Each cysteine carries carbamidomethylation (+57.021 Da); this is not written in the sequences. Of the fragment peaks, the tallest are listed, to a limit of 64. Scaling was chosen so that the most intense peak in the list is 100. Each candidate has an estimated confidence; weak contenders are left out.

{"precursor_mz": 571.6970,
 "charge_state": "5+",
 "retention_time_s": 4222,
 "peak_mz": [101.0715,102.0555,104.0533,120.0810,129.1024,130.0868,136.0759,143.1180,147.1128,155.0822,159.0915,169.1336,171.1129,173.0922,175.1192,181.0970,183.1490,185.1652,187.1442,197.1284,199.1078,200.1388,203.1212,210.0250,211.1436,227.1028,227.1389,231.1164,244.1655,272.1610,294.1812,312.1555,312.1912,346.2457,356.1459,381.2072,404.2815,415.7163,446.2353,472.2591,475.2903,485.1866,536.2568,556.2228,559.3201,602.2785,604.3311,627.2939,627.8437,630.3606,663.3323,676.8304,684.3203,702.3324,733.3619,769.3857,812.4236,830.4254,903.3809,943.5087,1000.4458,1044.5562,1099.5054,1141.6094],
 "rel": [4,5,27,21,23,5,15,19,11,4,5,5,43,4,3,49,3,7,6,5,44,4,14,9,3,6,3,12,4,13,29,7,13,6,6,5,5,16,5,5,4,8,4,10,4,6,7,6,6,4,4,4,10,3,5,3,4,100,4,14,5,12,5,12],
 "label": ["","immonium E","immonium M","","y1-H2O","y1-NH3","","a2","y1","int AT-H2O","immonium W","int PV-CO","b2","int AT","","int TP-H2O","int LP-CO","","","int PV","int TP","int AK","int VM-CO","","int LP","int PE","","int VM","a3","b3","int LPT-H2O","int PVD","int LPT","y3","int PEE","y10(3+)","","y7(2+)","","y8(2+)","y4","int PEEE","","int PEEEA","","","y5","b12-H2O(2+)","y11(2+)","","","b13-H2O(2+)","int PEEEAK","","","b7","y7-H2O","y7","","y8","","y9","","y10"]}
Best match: VATPVDWKDGDSVMVLPTIPEEEAKK (prob. 99%)
Modifications: none | Elemental formula: C127H204N30O42S | Bond coverage: 12 of 25 | Source protein: Peroxiredoxin-6 (PRDX6, P30041) | Position in protein: 175-200 | Order taken from the database: V1-A2, P4-W7, K8-V15, P20-E21, A24-K25

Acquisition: The sample comes from Homo sapiens. Sample conditions: material: liver tissue; method: LC-MS/MS, Q Exactive HF. Enzyme used for proteolysis: trypsin. Fragmentation used: HCD.